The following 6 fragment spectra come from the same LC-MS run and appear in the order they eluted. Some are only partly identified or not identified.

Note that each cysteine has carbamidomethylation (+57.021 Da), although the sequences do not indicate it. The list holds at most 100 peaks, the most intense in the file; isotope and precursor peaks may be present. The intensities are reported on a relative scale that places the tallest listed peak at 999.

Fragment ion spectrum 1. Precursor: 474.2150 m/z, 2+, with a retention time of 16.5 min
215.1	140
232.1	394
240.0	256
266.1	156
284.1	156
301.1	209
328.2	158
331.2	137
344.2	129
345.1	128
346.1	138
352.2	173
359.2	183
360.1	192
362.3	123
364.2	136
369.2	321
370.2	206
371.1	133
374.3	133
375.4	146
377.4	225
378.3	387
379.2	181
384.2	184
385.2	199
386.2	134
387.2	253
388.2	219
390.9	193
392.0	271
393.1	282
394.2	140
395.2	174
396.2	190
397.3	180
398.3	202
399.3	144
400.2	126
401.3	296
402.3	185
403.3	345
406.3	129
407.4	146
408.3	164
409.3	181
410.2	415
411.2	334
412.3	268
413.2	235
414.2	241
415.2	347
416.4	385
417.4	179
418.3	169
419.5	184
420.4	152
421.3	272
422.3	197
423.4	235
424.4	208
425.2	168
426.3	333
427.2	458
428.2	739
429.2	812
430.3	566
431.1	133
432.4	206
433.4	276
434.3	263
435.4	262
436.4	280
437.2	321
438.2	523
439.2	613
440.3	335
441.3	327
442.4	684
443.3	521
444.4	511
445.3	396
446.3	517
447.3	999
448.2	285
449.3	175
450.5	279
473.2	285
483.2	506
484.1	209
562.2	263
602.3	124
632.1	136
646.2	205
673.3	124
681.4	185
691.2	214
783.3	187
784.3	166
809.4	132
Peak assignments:
284.1,y2 +HK
447.3,y3 +Y
562.2,y4 +D
410.2,y6²⁺ +QE
429.2,y3-H2O
240.0,b2-NH3
369.2,b3-NH3
783.3,b6-H2O
448.2,y3+i
Candidate: QQEDYHK, probable, 90%
Bonds covered: 4 of 6; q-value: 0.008; Organism: Trypanosoma cruzi; Precursor neutral mass: 946.415 Da; Residues whose order the peaks leave open: Q2-E3, H6-K7

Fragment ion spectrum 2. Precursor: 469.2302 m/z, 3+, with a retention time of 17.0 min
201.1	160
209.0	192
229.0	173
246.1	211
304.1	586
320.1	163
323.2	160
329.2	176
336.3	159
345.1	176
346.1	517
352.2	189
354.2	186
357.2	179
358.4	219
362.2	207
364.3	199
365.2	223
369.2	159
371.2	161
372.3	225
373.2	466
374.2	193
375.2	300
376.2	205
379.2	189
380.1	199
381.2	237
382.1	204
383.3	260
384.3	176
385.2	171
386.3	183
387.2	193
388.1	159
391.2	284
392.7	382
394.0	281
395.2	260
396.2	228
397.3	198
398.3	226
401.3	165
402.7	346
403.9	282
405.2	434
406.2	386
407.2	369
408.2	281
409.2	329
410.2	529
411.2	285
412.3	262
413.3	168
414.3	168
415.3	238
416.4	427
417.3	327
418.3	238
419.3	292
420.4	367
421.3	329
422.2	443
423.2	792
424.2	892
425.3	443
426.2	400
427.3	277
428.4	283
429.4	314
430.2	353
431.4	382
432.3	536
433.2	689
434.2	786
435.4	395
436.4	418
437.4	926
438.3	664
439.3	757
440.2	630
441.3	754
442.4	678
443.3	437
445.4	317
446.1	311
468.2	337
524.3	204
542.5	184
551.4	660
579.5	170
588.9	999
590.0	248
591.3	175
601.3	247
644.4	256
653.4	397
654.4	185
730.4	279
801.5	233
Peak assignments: no assignments
Candidate: no confident match
Precursor neutral mass: 1404.669 Da

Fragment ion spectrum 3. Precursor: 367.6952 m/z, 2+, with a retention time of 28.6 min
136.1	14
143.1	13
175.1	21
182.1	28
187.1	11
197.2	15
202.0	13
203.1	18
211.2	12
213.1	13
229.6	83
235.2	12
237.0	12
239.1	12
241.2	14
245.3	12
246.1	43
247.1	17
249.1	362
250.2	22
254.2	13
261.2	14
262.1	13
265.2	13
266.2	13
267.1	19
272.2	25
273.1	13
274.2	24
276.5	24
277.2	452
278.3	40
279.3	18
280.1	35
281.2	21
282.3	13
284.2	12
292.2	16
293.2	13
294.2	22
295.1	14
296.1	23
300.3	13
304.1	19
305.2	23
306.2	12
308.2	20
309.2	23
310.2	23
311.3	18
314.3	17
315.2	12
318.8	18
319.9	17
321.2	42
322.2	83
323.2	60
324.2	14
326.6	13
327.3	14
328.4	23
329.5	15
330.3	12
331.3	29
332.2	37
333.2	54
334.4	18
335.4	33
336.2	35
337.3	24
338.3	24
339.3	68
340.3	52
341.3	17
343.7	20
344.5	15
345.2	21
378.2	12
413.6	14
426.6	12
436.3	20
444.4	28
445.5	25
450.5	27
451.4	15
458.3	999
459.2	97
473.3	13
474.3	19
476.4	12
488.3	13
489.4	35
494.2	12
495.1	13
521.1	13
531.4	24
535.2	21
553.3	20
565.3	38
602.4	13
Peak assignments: no assignments
Candidate: unassigned
Precursor neutral mass: 733.376 Da

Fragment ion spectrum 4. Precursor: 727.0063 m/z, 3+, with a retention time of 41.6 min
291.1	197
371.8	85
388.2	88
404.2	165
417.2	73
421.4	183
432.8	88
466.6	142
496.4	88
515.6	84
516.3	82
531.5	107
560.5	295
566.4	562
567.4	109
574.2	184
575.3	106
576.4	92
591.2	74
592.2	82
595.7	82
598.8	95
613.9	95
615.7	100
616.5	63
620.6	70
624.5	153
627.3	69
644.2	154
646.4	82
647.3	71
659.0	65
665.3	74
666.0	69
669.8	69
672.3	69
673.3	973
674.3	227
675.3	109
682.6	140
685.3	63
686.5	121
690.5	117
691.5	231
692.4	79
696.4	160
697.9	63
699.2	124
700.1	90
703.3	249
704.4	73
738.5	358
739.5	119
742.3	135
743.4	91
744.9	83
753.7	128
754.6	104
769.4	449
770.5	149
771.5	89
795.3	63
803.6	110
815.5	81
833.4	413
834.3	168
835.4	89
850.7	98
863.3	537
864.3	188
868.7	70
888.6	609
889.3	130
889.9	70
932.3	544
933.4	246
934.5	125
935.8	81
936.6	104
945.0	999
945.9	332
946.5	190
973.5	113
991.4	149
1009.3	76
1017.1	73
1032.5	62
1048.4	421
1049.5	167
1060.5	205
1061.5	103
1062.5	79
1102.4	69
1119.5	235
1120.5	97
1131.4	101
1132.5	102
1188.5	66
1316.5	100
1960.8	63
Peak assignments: no assignments
Candidate: no reliable match
Precursor neutral mass: 2177.997 Da

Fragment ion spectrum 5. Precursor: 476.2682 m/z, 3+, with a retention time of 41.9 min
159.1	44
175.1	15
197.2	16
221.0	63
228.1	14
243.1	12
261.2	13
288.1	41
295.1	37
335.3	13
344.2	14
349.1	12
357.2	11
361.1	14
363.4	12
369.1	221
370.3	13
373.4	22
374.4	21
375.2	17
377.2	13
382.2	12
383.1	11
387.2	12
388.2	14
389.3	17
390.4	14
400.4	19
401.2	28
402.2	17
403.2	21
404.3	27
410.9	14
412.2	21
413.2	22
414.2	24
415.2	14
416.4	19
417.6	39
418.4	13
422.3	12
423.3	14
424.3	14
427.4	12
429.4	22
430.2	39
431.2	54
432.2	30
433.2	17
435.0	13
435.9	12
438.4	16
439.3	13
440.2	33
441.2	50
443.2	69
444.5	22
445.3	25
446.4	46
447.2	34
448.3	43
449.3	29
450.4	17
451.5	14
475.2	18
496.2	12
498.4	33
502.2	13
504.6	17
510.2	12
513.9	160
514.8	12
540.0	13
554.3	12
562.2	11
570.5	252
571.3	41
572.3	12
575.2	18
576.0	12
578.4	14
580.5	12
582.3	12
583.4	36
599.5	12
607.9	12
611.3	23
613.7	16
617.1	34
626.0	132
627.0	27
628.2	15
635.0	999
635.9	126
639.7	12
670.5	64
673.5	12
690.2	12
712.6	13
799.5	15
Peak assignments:
498.4,y4
513.9,y9²⁺
570.5,y10²⁺ +L
635.0,y11²⁺ +E
670.5,y12²⁺ +A
159.1,b2 +SA
288.1,b3 +E
401.2,b4 +L
626.0,y11-H2O²⁺
Candidate: SAELVQSTLTLHK, probable, 90%
Bonds covered: 5 of 12; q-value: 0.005; Precursor neutral mass: 1425.783 Da; Residues whose order the peaks leave open: V5-L9, T10-K13

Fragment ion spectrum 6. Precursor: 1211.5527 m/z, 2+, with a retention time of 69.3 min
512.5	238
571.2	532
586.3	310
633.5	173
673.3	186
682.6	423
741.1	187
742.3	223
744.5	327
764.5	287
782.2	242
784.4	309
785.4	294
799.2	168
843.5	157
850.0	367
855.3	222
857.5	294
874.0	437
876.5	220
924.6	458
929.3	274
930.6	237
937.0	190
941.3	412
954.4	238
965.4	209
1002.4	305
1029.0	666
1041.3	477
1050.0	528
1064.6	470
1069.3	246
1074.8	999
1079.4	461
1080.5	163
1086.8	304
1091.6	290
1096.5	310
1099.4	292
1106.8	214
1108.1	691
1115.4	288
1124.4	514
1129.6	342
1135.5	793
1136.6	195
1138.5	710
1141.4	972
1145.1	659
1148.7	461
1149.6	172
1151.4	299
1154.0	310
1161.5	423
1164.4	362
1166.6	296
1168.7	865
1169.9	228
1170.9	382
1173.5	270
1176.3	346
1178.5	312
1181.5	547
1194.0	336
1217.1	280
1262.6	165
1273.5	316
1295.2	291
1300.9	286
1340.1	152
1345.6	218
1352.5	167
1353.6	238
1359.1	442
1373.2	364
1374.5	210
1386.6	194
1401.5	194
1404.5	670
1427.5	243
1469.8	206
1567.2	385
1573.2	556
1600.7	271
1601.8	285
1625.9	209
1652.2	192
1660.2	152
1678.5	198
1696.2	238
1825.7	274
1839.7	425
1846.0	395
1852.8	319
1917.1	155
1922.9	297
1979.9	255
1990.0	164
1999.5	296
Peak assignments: no assignments
Candidate: none found
Precursor neutral mass: 2421.091 Da

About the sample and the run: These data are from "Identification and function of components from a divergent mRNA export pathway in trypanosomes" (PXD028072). Sample source (organism): Trypanosoma cruzi Dm28c. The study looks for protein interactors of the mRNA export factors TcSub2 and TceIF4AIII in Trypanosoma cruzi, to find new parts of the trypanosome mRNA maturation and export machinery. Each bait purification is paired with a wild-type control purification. Digestion of the proteins employed trypsin. The experiment used LTQ Orbitrap XL ETD as its mass spectrometer. Fragment tolerance: 0.5 m/z.